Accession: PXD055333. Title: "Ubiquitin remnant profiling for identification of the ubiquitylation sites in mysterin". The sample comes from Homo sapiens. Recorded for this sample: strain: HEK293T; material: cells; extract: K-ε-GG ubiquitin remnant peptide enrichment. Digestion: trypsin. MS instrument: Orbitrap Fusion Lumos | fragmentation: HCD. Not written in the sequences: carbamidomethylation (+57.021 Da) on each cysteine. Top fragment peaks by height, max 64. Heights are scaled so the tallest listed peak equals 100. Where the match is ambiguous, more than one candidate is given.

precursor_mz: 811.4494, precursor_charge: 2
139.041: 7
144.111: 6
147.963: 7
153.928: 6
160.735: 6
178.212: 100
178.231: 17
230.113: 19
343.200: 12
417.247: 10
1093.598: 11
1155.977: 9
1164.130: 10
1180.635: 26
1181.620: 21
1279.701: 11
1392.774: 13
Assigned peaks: 417.247 y3; 1093.598 y8; 1180.635 y9; 1279.701 y10; 1392.774 y11; 230.113 b2; 343.200 b3
Assignment: TQLVSK(gg)SLAYIER [90%]
Mods: a diglycine remnant of ubiquitin on K6
Molecular formula: C71H120N20O23
Calculated mass: 1620.8835 Da
Mass error: +0.4 ppm
Intensity explained: 35%
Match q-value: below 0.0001
Protein: MORC family CW-type zinc finger protein 3 (MORC3, Q14149)
Order not fixed by the main ion series: T1-Q2, K6-Y10, I11-R13